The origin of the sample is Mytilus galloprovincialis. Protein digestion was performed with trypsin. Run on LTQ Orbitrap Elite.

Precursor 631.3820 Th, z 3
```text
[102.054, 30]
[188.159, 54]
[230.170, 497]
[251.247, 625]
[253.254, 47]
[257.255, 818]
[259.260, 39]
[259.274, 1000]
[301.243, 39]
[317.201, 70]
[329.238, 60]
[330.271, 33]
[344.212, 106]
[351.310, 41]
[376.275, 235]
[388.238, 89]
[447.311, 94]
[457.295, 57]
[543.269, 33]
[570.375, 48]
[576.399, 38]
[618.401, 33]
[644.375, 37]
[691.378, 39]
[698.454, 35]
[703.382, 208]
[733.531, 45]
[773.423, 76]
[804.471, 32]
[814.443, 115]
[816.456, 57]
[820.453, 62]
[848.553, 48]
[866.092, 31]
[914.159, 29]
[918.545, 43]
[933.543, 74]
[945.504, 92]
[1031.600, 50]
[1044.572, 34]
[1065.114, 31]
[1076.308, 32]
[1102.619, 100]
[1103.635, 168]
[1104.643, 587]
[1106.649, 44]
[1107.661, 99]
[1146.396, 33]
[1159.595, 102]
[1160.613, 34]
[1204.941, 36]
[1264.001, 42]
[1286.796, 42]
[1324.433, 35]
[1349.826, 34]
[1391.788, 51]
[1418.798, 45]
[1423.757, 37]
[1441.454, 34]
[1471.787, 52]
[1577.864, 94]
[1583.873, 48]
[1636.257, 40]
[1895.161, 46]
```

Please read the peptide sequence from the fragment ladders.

The precursor is at m/z 631.3820, its charge is 3+, and its neutral mass is 1891.124 Da.

From the C-terminus, the y series, with water plus one proton (19.018) as its origin:
y1 376.275: +357.257 = K(+229.16)
y2 733.531: +357.256 = K(+229.16)
y3 848.553: +115.022 = D
y? 1391.788: +543.235 = an open gap
Gap between the last y ion and the whole peptide (MH+): 500.34 = an open gap

From a start of one proton (1.007), the b ions read from the N-terminal end:
b1 317.201: +316.194 = S with the terminal +229.16
b2 388.238: +71.037 = A
b? 703.382: +315.144 = an open gap
b? 816.456: +113.074 = L/I
b? 945.504: +129.048 = E
b? 1044.572: +99.068 = V
b? 1159.595: +115.023 = D
Subtracting water and the last b ion from MH+: 714.53 = a mass that would fit K(+229.16) + K(+229.16)

Between the cleavages of b 388.238 and y 1391.788, by the precursor mass: 113.11 = L/I
Between the cleavages of b 703.382 and y 1391.788, by the precursor mass: 202.03 = an open gap

Result: (tmt)-SAL[202.03 Da]LEVDK(tmt)K(tmt), incomplete where a mass is shown. Any L could be I.

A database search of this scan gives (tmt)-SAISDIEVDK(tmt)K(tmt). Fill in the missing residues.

202.03 Da is SD, whose residues add up to 202.059.
Total: 1891.123 Da calculated, 1891.124 Da from the precursor.

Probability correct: 99%
Matched peaks: y1 at 376.275, y2 at 733.531, y3 at 848.553, y8 at 1391.788, b1 at 317.201, b2 at 388.238, b5 at 703.382, b6 at 816.456, b7 at 945.504, b8 at 1044.572, b9 at 1159.595, y7-17^2 at 644.375, E immonium at 102.054, whole tag at 230.170